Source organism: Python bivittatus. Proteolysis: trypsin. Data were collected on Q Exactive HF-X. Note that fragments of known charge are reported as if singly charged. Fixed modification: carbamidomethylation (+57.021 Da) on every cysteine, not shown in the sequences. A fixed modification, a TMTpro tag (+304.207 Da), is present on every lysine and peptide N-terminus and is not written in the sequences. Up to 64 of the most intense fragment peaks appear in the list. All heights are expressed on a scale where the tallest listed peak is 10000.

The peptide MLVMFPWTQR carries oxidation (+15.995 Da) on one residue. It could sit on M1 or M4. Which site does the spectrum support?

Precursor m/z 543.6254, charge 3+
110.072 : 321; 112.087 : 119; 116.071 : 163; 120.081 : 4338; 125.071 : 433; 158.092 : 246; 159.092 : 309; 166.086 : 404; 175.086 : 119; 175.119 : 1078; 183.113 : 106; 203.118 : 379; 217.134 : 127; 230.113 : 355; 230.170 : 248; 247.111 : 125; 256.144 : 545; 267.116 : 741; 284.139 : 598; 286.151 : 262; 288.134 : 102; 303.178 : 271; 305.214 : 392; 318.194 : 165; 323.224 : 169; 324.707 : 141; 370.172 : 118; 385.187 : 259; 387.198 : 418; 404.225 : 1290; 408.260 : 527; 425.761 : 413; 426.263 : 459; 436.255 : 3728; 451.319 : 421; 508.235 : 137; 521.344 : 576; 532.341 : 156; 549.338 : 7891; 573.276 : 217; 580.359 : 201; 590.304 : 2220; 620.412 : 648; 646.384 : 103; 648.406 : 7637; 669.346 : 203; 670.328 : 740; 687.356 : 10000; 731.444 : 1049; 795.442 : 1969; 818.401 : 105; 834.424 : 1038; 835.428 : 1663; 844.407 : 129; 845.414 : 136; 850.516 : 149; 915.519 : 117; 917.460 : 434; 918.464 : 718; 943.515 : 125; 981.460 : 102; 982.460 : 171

The position is M4, as in MLVM[+15.9949]FPWTQR. b(1) at 436.255, b(2) at 549.338 and b(3) at 648.406 can be matched with the modification on M4, but not with it on M1.

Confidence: firm
What each peak is: 112.087: immonium R-17; 120.081: immonium F; 158.092: y(1)-17; 159.092: immonium W; 175.119: y(1); 230.113: internal-TQ; 247.111: internal-VM[+15.9949]; 256.144: internal-PW-28; 284.139: internal-PW; 286.151: y(2)-17; 288.134: internal-WT; 303.178: y(2); 305.214: whole tag; 385.187: internal-PWT; 387.198: y(3)-17; 404.225: y(3); 408.260: a(1); 436.255: b(1); 521.344: a(2); 549.338: b(2); 573.276: y(4)-17; 590.304: y(4); 620.412: a(3); 648.406: b(3); 669.346: y(5)-18; 670.328: y(5)-17; 687.356: y(5); 731.444: b(4)-64; 795.442: b(4); 834.424: y(6); 917.460: y(7)-64; 981.460: y(7)